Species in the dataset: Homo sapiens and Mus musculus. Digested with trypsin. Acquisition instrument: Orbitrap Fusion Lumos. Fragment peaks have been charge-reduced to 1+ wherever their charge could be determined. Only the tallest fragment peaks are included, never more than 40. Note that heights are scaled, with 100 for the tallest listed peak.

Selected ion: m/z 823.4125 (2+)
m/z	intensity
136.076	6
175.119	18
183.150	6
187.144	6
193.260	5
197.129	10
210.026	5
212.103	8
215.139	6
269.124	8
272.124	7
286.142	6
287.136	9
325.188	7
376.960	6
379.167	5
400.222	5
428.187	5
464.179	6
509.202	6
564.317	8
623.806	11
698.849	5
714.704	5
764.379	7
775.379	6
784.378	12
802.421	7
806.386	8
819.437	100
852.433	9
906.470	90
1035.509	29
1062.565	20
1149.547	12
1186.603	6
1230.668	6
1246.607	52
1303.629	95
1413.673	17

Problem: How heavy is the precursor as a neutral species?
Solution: 1644.810 Da, the result of (m/z minus 1.00728) times 2.

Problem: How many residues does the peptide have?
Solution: Residue count: 15.

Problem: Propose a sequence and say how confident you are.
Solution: ITQGPNESPSAFLER
Chance of being right: 99%

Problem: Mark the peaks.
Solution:
175.119: y1
187.144: a2
197.129: b2-H2O
212.103: internal PN
215.139: b2
269.124: internal GPN
272.124: internal SPS
287.136: y2-NH3
325.188: b3-H2O
400.222: b4
564.317: y4
623.806: y11++
802.421: y7-NH3
819.437: y7
906.470: y8
1035.509: y9
1149.547: y10
1246.607: y11
1303.629: y12
1413.673: y13-H2O

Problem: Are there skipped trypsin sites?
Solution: No missed cleavages.

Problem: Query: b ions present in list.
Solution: b2 and b4.

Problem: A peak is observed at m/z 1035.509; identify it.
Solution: The annotation at m/z 1035.509 is y9, which stands for the last 9 residues (ESPSAFLER), charge 1+.

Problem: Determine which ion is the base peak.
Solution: The annotation at m/z 819.437 is y7, which stands for the last 7 residues (PSAFLER), charge 1+.